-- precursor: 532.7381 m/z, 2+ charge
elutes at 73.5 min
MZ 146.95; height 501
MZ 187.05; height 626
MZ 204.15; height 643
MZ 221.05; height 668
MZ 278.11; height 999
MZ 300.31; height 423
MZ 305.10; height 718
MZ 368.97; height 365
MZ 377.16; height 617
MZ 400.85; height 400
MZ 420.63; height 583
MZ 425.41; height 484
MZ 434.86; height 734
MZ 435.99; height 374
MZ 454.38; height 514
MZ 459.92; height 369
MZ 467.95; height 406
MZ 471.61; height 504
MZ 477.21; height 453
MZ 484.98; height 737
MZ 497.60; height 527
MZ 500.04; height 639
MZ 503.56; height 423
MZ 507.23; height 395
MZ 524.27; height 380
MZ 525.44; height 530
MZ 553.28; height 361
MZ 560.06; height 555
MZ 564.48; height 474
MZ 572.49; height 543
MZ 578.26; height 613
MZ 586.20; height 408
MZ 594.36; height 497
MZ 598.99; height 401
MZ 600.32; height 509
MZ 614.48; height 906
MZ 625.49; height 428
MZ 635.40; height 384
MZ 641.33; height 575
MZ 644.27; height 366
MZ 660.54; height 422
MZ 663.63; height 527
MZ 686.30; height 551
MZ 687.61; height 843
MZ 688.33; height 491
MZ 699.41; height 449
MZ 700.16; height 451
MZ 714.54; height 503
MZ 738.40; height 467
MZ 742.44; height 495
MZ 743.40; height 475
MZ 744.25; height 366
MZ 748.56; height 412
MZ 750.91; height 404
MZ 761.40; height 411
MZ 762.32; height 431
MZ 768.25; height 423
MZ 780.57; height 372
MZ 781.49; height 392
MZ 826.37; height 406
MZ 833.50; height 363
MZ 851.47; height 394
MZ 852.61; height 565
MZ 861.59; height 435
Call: YNVYGYTGQ [almost certain, 99%]
PTMs: none; Elemental formula: C49H65N11O16; Calculated monoisotopic mass: 1063.4611 Da; Error: +0.5 ppm; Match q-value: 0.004; Protein's organism: Homo sapiens; Neutral mass: 1063.462 Da; Peptide ends: one end was not made by the enzyme; Residues the ladder does not order: Y1-N2, Y4-Y6
What each peak is: 278.11 -> b2, 305.10 -> y3, 204.15 -> y2, 377.16 -> b3, 146.95 -> y1, 688.33 -> y6

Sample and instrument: The sample is from Homo sapiens. The peptides result from digestion with trypsin. Which instrument and fragmentation? Orbitrap Fusion and CID. Fragment masses are of low resolution, good to about 0.5 m/z.